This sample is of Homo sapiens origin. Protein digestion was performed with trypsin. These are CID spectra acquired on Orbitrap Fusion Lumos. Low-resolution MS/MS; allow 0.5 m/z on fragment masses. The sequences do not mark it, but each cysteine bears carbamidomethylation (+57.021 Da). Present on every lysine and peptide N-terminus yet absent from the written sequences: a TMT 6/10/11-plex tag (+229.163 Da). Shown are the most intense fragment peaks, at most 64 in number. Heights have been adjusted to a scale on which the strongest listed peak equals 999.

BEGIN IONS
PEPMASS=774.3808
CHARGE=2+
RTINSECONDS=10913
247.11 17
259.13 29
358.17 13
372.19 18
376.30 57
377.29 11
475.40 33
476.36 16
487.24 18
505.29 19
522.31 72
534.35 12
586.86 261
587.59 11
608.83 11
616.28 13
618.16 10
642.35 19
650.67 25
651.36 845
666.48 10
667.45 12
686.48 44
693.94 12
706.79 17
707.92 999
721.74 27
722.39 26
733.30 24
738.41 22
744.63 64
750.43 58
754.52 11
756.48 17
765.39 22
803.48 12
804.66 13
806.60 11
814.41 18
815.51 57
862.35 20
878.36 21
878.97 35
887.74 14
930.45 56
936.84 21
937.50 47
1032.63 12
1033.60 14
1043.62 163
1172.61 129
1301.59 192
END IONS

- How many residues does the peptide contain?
  The peptide has 11 residues.

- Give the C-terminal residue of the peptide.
  Aspartate (D).

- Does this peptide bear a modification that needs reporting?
  No reportable modification.

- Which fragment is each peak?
  y3 +ELD at 376.30; y6 +DLE at 733.30; b4 at 686.48; b5 +E at 815.51; b6 +D at 930.45; b7 +L at 1043.62; b8 +E at 1172.61; b9 +E at 1301.59; prec-H2O^2 at 765.39; y3 isotope at 377.29

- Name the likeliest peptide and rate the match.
  DIDIEDLEELD [99%]